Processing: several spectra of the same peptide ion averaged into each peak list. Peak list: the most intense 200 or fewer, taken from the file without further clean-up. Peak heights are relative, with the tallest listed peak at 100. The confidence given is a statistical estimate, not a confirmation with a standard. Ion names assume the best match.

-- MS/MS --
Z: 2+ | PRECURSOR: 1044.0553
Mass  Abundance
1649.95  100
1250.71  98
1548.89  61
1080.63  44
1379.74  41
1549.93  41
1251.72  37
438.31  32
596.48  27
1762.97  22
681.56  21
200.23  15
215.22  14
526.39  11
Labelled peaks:
1649.95,y14
1250.71,y10
1548.89,y13
1080.63,y8
1549.93,y13 13C
1251.72,y10 13C
438.31,b4
596.48,b6
1762.97,y15
681.56,a7
Proposed sequence: PNLITGIQGLNQYWSNIR, high
PTMs: none; Monoisotopic mass: 2086.0960 Da; Intensity explained: 86%; Order not fixed by the main ion series: P1-L3, I7-Q8, G9-L10, N11-R18

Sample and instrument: Organism of origin: Zea mays. Fragmentation was done with HCD. Expect fragment mass errors of up to 0.5 m/z.